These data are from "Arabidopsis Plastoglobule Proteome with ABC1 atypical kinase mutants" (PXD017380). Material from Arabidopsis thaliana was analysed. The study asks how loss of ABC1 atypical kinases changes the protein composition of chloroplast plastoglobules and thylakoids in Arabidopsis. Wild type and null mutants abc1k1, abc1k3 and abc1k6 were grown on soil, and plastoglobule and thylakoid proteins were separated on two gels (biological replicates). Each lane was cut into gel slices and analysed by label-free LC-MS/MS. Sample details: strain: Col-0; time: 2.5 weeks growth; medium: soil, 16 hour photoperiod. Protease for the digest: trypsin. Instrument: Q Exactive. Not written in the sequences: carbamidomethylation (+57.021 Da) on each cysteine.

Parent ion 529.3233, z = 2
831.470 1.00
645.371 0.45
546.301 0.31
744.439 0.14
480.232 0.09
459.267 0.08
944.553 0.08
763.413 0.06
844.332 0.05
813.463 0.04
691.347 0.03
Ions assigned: 831.47 is y8; 645.37 is y6; 546.30 is y5; 744.44 is y7; 459.27 is y4; 944.55 is y9; 813.46 is y8-18
Best candidate: LLSVVSGLNR
Assignment confidence: 0.99
Not ruled out: none found
Calculated monoisotopic mass: 1056.6291 Da
Explained intensity: 90%
Bond coverage: 6 of 9
Observed mass: 1056.632 Da
Order taken from the database: G7-R10